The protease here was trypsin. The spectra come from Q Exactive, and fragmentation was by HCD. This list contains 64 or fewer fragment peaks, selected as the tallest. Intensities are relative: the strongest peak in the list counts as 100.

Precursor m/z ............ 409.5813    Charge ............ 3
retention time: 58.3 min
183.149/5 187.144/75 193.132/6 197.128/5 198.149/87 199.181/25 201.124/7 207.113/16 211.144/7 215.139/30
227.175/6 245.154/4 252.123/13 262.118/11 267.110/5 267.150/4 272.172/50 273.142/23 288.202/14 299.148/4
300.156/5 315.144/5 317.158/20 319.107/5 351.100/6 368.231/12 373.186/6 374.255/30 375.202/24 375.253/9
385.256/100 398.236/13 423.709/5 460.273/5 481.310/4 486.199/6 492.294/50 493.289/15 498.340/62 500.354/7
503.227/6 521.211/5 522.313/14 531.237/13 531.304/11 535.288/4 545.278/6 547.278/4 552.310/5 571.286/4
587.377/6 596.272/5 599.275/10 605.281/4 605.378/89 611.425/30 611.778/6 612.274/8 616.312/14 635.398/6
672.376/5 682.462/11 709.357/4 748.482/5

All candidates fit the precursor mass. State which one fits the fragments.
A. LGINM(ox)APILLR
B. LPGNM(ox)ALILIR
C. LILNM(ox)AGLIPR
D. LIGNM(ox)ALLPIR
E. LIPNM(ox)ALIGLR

Answer: D

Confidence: near certain, 99%
Peaks accounted for:
288.202  y(2)+
385.256  y(3)+
193.132  y(3)++
498.340  y(4)+
611.425  y(5)+
682.462  y(6)+
227.175  b(2)+
398.236  b(4)+
545.278  b(5)+
616.312  b(6)+
368.231  y(3)-NH3+
481.310  y(4)-NH3+
199.181  a(2)+
319.107  int(GNM(ox))